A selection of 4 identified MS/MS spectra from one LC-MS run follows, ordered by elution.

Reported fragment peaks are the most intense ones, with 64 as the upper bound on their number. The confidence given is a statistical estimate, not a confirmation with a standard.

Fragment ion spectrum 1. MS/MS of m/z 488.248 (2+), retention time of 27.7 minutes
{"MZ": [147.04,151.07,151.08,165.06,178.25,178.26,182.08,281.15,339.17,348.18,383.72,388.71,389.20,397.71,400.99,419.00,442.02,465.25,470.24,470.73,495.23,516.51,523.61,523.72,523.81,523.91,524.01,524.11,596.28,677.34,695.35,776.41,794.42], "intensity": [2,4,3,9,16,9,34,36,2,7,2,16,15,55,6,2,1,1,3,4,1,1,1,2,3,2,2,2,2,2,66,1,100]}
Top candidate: THAANTVVY (0.99)
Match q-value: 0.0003
From protein: WD repeat-containing protein 82 (WDR82, Q6UXN9)
Matched peaks: 182.08 [y1]; 281.15 [y2]; 339.17 [b7-H2O++]; 348.18 [b7++]; 388.71 [b8-H2O++]; 389.20 [b8-NH3++]; 397.71 [b8++]; 495.23 [b5]; 596.28 [b6]; 677.34 [b7-H2O]; 695.35 [b7]; 776.41 [b8-H2O]; 794.42 [b8]

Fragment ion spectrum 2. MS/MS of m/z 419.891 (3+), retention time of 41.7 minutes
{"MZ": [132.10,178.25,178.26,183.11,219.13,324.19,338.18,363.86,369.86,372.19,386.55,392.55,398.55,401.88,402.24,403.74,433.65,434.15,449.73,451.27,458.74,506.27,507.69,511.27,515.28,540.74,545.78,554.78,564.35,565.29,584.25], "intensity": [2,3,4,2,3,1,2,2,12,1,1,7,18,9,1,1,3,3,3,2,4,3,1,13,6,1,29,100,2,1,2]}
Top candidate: EVIQHRFESL (0.90)
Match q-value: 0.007
From protein: Spectrin beta chain, non-erythrocytic 1 (SPTBN1, Q01082)
Matched peaks: 132.10 [y1]; 219.13 [y2]; 324.19 [b3-H2O]; 449.73 [y7-H2O++]; 458.74 [y7++]; 506.27 [y8-H2O++]; 511.27 [b8-H2O++]; 515.28 [y8++]; 554.78 [b9-H2O++]

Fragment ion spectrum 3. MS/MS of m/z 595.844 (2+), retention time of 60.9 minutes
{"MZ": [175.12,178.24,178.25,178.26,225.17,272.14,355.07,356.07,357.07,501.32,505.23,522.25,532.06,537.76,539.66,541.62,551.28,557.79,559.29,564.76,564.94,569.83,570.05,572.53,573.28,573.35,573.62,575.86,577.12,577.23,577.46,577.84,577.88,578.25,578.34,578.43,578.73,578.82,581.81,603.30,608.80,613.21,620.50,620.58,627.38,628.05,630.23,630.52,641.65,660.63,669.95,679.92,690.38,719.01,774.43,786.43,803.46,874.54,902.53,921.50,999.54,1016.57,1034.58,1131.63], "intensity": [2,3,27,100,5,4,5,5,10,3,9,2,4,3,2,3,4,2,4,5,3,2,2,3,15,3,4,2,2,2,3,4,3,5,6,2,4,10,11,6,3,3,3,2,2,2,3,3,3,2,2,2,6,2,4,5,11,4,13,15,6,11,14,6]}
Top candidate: RLFSWLVNR (0.95)
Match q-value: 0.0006
Matched peaks: 175.12 [y1]; 272.14 [y2-NH3]; 501.32 [y4]; 690.38 [b5]; 774.43 [y6]; 786.43 [b6-NH3]; 803.46 [b6]; 874.54 [a7]; 902.53 [b7]; 921.50 [y7]; 999.54 [b8-NH3]; 1016.57 [b8]; 1034.58 [y8]

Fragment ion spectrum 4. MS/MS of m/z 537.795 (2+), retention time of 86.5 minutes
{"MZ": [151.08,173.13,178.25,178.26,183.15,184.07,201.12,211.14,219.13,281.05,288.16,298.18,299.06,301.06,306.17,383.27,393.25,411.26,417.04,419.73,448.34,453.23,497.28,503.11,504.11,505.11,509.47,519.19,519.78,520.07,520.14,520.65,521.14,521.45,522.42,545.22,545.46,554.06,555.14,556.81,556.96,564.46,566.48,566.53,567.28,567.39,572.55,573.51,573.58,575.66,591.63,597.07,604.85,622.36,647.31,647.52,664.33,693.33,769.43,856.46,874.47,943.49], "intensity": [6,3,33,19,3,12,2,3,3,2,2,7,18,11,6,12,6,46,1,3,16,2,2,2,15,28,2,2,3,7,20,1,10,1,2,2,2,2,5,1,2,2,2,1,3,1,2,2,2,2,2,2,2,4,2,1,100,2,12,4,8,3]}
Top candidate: SLPLPNFSSL (0.99)
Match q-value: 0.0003
From protein: Vimentin (VIM, P08670)
Matched peaks: 173.13 [a2]; 183.15 [int. LP-CO]; 201.12 [b2]; 211.14 [int. LP]; 219.13 [y2]; 288.16 [y3-H2O]; 298.18 [b3]; 306.17 [y3]; 383.27 [a4]; 393.25 [b4-H2O]; 411.26 [b4]; 453.23 [y4]; 567.28 [y5]; 622.36 [b6]; 647.31 [y6-NH3]; 664.33 [y6]; 769.43 [b7]; 856.46 [b8]; 874.47 [y8]; 943.49 [b9]

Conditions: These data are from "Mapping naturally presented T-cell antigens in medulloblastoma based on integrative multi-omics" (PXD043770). Sample organism: Homo sapiens. Sample conditions: material: brain tumor tissue; clinical group: medulloblastoma; extract: HLA class I immunoprecipitation (W6/32). The workflow contained no protease digestion step. MS/MS on Orbitrap Fusion Lumos, fragmentation by CID.